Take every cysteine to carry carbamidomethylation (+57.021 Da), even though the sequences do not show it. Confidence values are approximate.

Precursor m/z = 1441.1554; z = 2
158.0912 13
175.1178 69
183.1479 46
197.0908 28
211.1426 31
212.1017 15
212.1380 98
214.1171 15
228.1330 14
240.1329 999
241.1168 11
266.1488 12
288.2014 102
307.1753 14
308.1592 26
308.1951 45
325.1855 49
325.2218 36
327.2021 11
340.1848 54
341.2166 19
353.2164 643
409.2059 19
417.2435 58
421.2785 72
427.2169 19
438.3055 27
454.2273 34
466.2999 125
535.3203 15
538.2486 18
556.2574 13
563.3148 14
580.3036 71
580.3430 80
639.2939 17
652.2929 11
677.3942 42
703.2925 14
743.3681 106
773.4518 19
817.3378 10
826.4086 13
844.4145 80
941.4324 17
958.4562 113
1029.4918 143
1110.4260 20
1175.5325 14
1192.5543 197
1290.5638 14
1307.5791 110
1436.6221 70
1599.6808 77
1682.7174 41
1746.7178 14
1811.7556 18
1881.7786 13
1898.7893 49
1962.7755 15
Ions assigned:
175.1178 → y1 +R
288.2014 → y2 +L
417.2435 → y3 +E
580.3036 → y4 +Y
743.3681 → y5 +Y
844.4145 → y6 +T
958.4562 → y7 +N
1029.4918 → y8 +A
1192.5543 → y9 +Y
1307.5791 → y10 +D
1436.6221 → y11 +E
1599.6808 → y12 +Y
1746.7178 → y13 +M(+15.99)
240.1329 → b2 +(+26.02)-VN
353.2164 → b3 +I
466.2999 → b4 +I
580.3430 → b5 +N
677.3942 → b6 +P
158.0912 → y1-NH3
826.4086 → y6-H2O
941.4324 → y7-NH3
1175.5325 → y9-NH3
1290.5638 → y10-NH3
1682.7174 → y13-CH4SO
1811.7556 → y14-CH4SO
1898.7893 → y15-CH4SO
563.3148 → b5-NH3
773.4518 → b7-NH3
212.1380 → a2
325.2218 → a3
438.3055 → a4
183.1479 → PI-CO internal
211.1426 → PI internal
212.1017 → NP internal
228.1330 → NI internal
325.1855 → INP internal
340.1848 → PIE internal
341.2166 → NII internal
427.2169 → PIES internal
454.2273 → NPIE internal
556.2574 → PIESE internal
703.2925 → PIESEM(+15.99) internal
ID: (+26.02)-VNIINPIESEM(+15.99)YEDYANTYYELR
How sure: high, 85%
Matched intensity: 91%
Cleavages seen: 18 of 22
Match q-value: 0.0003
Protein match: Phosphate acetyltransferase (Fjoh_3529, A5FE25)
Residues: 438-460
Measured neutral mass: 2880.296 Da
Residues the ladder does not order: V1-N2, I7-E10

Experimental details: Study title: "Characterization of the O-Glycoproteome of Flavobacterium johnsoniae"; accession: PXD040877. The sample material stems from Flavobacterium johnsoniae UW101. Recorded for this sample: strain: UW101; material: soluble fraction; extract: SDS-PAGE gel bands, trypsin digest. The peptides come from proteins digested with trypsin. Instrument used: Orbitrap Fusion Lumos.